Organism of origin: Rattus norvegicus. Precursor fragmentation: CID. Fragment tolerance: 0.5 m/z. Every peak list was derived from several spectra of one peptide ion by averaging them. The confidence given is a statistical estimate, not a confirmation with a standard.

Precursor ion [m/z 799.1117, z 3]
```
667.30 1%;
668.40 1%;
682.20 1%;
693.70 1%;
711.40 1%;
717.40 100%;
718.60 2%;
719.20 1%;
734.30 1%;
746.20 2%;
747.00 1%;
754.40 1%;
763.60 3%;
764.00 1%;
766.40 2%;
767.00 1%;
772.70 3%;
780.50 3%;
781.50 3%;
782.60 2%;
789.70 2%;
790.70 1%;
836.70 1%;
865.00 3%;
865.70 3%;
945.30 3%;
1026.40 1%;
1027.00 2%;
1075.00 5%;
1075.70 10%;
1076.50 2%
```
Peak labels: 865.00 (y18++), 945.30 (y19++), 1075.00 (y21++), 717.40 (y21+++)
Sequences that fit:
1. VFPYC[Carbamidomethyl]GPLVLAPSLVVAGLSAHK (confidence 90%)
Calculated monoisotopic mass: 2394.3134 Da | Share of listed intensity explained: 67% | Order not fixed by the main ion series: V1-F2, P3-Y4, G6-K23